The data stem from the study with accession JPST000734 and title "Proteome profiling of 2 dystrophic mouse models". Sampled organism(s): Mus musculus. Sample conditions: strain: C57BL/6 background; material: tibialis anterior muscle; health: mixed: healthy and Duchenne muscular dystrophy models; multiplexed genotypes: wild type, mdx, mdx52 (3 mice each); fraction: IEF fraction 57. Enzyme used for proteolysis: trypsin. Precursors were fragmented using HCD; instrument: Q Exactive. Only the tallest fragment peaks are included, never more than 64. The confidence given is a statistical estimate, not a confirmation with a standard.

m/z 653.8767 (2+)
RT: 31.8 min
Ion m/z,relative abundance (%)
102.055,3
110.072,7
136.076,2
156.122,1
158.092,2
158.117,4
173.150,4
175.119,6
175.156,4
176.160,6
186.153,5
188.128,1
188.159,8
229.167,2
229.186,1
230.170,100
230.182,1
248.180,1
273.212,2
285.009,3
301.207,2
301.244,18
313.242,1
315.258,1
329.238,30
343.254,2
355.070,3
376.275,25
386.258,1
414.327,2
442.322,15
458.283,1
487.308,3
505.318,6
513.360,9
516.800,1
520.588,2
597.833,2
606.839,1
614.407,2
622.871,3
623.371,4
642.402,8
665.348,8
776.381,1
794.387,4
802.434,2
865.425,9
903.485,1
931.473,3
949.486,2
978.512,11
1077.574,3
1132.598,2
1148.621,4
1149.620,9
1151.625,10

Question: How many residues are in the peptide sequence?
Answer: It contains 7 residues.

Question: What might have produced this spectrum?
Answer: [TMT6plex]-VLAEC[Carbamidomethyl]EK[TMT6plex]
P(correct): 99%

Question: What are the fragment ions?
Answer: 102.055 (immonium E), 230.170 (whole tag), 301.244 (a1), 329.238 (b1), 376.275 (y1), 414.327 (a2), 442.322 (b2), 487.308 (y2-H2O), 505.318 (y2), 513.360 (b3), 614.407 (a4), 642.402 (b4), 665.348 (y3), 776.381 (y4-H2O), 794.387 (y4), 802.434 (b5), 865.425 (y5), 903.485 (a6), 931.473 (b6), 978.512 (y6)